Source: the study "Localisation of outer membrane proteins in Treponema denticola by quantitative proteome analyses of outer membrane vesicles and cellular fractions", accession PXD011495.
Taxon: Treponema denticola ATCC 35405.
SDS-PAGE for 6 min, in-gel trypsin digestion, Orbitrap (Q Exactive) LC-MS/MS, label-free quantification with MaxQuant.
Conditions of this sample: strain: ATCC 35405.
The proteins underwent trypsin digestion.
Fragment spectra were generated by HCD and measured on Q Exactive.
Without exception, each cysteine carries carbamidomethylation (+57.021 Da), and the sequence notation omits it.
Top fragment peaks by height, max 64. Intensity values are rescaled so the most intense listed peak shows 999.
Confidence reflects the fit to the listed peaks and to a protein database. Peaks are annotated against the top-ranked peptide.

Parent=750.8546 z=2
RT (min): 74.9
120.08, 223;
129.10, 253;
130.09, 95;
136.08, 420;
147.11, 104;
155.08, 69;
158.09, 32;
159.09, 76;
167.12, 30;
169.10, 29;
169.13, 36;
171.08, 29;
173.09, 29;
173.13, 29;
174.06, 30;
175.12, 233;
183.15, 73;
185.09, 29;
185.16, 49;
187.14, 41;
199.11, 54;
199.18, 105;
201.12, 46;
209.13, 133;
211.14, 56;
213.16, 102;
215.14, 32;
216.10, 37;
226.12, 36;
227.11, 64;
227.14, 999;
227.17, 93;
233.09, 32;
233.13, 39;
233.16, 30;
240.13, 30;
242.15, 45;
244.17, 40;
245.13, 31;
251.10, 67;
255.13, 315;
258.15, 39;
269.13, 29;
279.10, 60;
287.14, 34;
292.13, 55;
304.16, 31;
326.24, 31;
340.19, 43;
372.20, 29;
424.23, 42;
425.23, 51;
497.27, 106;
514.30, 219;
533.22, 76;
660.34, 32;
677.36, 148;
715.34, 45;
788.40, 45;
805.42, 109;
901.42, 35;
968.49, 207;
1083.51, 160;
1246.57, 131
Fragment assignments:
175.12 y1 +R
304.16 y2 +E
514.30 y4 +PI
677.36 y5 +Y
805.42 y6 +Q
968.49 y7 +Y
1083.51 y8 +D
1246.57 y9 +Y
255.13 b2 +[Delta:H(2)C(2)]-DL
533.22 b4 +YD
158.09 y1-NH3
287.14 y2-NH3
497.27 y4-NH3
660.34 y5-NH3
788.40 y6-NH3
227.14 a2
183.15 int. PI-CO
211.14 int. PI
251.10 int. YD-CO
279.10 int. YD
292.13 int. YQ
340.19 int. PIE
136.08 immonium Y
Possible sequences:
#1 [Delta:H(2)C(2)]-DLYDYQYPIER (85%)
Mods: an acetaldehyde adduct on the N-terminus | Mass error: +0.9 ppm | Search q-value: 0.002 | Source protein: Cytoplasmic filament protein A (cfpA, Q73PF7) | Residues the ladder does not order: D1-L2, P8-I9